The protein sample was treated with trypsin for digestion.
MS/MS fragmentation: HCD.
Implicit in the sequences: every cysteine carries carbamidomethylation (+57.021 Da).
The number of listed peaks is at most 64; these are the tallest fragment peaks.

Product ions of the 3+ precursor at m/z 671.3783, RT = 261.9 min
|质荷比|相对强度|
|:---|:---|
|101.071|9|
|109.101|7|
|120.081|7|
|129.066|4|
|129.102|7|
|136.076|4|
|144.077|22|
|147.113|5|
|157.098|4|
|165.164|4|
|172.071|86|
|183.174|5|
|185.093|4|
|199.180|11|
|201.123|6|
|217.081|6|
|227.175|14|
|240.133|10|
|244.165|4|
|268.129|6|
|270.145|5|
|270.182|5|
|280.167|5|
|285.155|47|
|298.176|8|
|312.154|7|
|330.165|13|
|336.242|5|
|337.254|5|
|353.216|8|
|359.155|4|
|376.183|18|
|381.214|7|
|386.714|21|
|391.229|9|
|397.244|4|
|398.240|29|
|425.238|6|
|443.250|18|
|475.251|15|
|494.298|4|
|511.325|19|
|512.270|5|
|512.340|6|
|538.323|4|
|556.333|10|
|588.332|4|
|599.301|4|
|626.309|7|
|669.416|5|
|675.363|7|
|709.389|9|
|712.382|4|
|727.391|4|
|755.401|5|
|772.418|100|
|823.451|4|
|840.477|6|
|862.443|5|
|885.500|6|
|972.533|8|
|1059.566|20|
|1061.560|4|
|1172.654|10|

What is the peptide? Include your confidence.
[+43.0058]-QIIISEIISSLPSIVNDK
Confidence: firm
Lower-ranked matches: none

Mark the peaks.
mz,ion
101.071,imm(Q)
129.102,y1-H2O
144.077,a1
147.113,y1
157.098,int. PS-CO
172.071,b1
185.093,int. PS
199.180,int. II-CO
201.123,int. IS
217.081,int. SE
227.175,int. II
268.129,b2-NH3
280.167,int. SLP-H2O
285.155,b2
298.176,int. SLP
312.154,int. ISE-H2O
330.165,int. ISE
359.155,y3-NH3
376.183,y3
381.214,b3-NH3
386.714,y7^2+
397.244,int. PSIV
398.240,b3
443.250,y8^2+
475.251,y4
494.298,b4-NH3
511.325,b4
588.332,y5
626.309,int. PSIVND
675.363,y6
709.389,b6-H2O
727.391,b6
755.401,y7-NH3
772.418,y7
823.451,b7-NH3
840.477,b7
885.500,y8
972.533,y9
1059.566,y10
1172.654,y11

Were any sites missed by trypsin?
Zero missed sites.